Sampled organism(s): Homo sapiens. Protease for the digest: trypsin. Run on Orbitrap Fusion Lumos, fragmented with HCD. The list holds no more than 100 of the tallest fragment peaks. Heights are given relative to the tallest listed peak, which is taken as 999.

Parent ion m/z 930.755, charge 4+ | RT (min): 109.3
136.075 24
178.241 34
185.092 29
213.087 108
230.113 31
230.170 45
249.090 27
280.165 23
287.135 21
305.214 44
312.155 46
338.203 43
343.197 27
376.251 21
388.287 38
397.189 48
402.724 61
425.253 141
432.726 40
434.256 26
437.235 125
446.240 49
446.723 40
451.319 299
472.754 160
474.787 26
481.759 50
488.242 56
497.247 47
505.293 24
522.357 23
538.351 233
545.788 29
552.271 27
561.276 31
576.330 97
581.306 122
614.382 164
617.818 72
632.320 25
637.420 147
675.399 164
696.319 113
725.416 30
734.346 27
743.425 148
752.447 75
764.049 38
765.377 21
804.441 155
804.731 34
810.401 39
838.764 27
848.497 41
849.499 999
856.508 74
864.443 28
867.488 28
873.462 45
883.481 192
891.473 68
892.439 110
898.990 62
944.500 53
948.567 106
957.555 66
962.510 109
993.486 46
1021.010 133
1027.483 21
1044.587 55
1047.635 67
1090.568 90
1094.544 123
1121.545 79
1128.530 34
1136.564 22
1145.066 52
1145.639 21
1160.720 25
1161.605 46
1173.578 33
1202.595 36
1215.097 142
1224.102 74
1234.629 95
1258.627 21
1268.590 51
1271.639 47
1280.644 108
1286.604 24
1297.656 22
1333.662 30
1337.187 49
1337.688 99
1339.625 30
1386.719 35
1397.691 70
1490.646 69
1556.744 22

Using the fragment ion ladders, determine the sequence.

Neutral mass 3718.991 Da (precursor m/z 930.755, 4+).

y ladder (C-terminus first), start = water + proton (19.018):
y1 451.319: +432.301 = K(+304.21)
y2 538.351: +87.032 = S
y3 637.420: +99.069 = V
y4 752.447: +115.027 = D
y5 849.499: +97.052 = P
y6 948.567: +99.068 = V
y7 1047.635: +99.068 = V
y8 1160.720: +113.085 = L/I
From the final y ion to the full peptide (MH+): 2559.28 = a gap that this step does not resolve

From the N-terminus, the b series, with one proton (1.007) as its origin:
b1 376.251: +375.244 = A with the terminal +304.21
b2 505.293: +129.042 = E
b3 576.330: +71.037 = A
b4 675.399: +99.069 = V
b5 804.441: +129.042 = E
b6 891.473: +87.032 = S
b7 962.510: +71.037 = A
b8 1090.568: +128.058 = Q
b9 1161.605: +71.037 = A
b11 1333.662: +172.057 = a mass that would fit D + G

Joining the ladders at b 1333.662 and y 1160.720: 1226.62 = a gap that this step does not resolve

Reading, N- to C-terminus: (tmtpro)-AEAVESAQA[172.057 Da][1226.62 Da]LVVPDVSK(tmtpro) (unresolved stretches are given as masses). Leu and Ile weigh the same, so both are written L.

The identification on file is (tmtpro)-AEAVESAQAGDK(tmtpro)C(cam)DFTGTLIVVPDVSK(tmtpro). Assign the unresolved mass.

172.057 = GD (calculated 172.048)
1226.62 = K(tmtpro)C(cam)DFTGTL (calculated 1226.629)
Calculated mass 3718.991 Da; observed 3718.991 Da.

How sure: very strong, 99%
Fragment assignments: 185.092: int(PD-CO), 213.087: int(PD), 287.135: int(SAQ), 305.214: intact tag, 312.155: int(VPD), 376.251: b1+, 425.253: y5++, 451.319: y1+, 474.787: y6++, 505.293: b2+, 538.351: y2+, 576.330: b3+, 637.420: y3+, 675.399: b4+, 752.447: y4+, 804.441: b5+, 849.499: y5+, 873.462: b6-H2O+, 883.481: b12++, 891.473: b6+, 944.500: b7-H2O+, 948.567: y6+, 962.510: b7+, 1021.010: b14++, 1047.635: y7+, 1090.568: b8+, 1094.544: b15++, 1136.564: b16-NH3++, 1145.066: b16++, 1160.720: y8+, 1161.605: b9+, 1173.578: b17++, 1215.097: b18-H2O++, 1224.102: b18++, 1271.639: b19-H2O++, 1280.644: b19++, 1333.662: b11+, 1337.187: b20++, 1337.688: b20++ isotope, 1386.719: b21++
Further peaks fit a co-eluting peptide: (tmtpro)-EM(ox)DPVTQLYTM(ox)TSTLEYK(tmtpro)/3 at m/z 930.81, with 614.382: y2+, 696.319: b3+, 743.425: y3+, 856.508: y4+, 892.439: b5+, 957.555: y5+, 993.486: b6+, 1044.587: y6+, 1121.545: b7+, 1145.639: y7+, 1234.629: b8+, 1397.691: b9+